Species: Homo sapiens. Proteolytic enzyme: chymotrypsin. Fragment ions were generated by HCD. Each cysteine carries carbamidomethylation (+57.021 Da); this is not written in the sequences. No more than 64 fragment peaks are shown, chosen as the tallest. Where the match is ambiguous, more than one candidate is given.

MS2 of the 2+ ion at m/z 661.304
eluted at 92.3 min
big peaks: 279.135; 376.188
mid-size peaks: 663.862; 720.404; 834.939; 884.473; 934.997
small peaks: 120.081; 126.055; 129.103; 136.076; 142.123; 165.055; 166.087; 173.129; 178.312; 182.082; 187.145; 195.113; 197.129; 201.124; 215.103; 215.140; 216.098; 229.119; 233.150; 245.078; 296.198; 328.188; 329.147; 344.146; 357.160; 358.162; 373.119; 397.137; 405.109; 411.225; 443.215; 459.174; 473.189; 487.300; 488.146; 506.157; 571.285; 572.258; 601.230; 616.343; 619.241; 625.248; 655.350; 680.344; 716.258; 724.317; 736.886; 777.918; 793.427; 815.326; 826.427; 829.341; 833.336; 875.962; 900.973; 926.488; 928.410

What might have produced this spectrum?
VDIDECTIPPY
Conf.: 0.99
Next best: n/a

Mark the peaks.
136.08 (Imm-Y), 182.08 (y1), 187.15 (internal TI-CO), 195.11 (internal PP), 197.13 (internal TI-H2O), 201.12 (internal DI-CO), 215.10 (b2), 215.14 (internal TI), 229.12 (internal DI), 245.08 (internal DE), 279.14 (y2), 328.19 (b3), 344.15 (internal DID), 358.16 (internal IDE), 376.19 (y3), 405.11 (internal DEC), 443.22 (b4), 473.19 (internal DIDE), 506.16 (internal DECT), 572.26 (b5), 815.33 (b7-H2O), 833.34 (b7), 928.41 (b8-H2O)

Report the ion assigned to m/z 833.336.
The peak at m/z 833.336 is assigned to b7, which represents the first 7 residues (VDIDECT), charge 1+.